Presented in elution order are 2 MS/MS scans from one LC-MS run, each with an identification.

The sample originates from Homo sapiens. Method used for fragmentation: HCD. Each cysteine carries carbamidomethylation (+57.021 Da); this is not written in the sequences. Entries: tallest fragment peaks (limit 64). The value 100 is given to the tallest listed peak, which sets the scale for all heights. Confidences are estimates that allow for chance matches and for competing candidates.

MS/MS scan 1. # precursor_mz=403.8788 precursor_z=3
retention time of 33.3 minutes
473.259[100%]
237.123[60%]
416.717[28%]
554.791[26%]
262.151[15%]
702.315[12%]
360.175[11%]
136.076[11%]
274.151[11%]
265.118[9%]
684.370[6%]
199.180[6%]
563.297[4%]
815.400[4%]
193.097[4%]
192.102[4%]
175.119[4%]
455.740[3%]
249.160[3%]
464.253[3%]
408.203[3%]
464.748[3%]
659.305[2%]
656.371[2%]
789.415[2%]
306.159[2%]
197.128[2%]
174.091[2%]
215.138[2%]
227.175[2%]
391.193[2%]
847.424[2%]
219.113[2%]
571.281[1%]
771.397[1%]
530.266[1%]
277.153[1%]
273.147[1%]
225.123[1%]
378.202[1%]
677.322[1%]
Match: TYLLGDRESR - secure
Explained intensity: 88%
Protein: Persulfide dioxygenase ETHE1, mitochondrial (ETHE1, O95571)
Location: 37-46
Assigned peaks: imm Y at 136.076; y1 at 175.119; int LL-CO at 199.180; int LL at 227.175; a2 at 237.123; int YL-CO at 249.160; y2 at 262.151; b2 at 265.118; y4^2 at 274.151; int YL at 277.153; y6^2 at 360.175; b3 at 378.202; y3 at 391.193; y7-NH3^2 at 408.203; y7^2 at 416.717; y8-H2O^2 at 464.253; y8-NH3^2 at 464.748; y8^2 at 473.259; y4-NH3 at 530.266; y9^2 at 554.791; y6-NH3 at 702.315; y7-NH3 at 815.400

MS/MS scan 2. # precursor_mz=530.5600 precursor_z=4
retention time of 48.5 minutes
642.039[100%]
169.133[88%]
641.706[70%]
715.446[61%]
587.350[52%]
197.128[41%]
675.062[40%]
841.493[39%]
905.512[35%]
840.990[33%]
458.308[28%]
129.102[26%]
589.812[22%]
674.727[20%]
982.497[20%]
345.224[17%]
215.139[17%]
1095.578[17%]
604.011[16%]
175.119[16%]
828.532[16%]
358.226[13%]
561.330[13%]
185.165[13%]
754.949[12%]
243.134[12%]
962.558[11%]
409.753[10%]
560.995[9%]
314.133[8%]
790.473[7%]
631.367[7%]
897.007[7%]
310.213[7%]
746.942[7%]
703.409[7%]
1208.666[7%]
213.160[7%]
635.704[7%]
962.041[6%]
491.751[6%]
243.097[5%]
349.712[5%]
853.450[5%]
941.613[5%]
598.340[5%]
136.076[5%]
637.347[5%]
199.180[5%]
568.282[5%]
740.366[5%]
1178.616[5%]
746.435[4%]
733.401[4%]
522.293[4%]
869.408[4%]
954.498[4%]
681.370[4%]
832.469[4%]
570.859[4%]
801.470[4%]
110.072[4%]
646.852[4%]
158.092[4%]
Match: PVLETAPRDAQLIKELGLR - secure
Explained intensity: 82%
Protein: Persulfide dioxygenase ETHE1, mitochondrial (ETHE1, O95571)
Location: 53-71
Assigned peaks: y1-NH3 at 158.092; a2 at 169.133; y1 at 175.119; int VL-CO at 185.165; b2 at 197.128; int VL at 213.160; int LE-CO at 215.139; int LE at 243.134; b3 at 310.213; y3 at 345.224; y6-NH3^2 at 349.712; y6^2 at 358.226; y4 at 458.308; b5-H2O at 522.293; y15^3 at 560.995; y15^3 iso1 at 561.330; int PRDAQ at 568.282; y10^2 at 570.859; y5 at 587.350; b11^2 at 589.812; y16^3 at 604.011; b12-H2O^2 at 637.347; y17^3 at 641.706; y17^3 iso1 at 642.039; y18^3 at 674.727; y18^3 iso1 at 675.062; int PRDAQL at 681.370; y6 at 715.446; y13-NH3^2 at 746.435; y13-NH3^2 iso1 at 746.942; y13^2 at 754.949; y14^2 at 790.473; y7 at 828.532; y15^2 at 840.990; y15^2 iso1 at 841.493; y16-NH3^2 at 897.007; y16^2 at 905.512; y8 at 941.613; b11 at 1178.616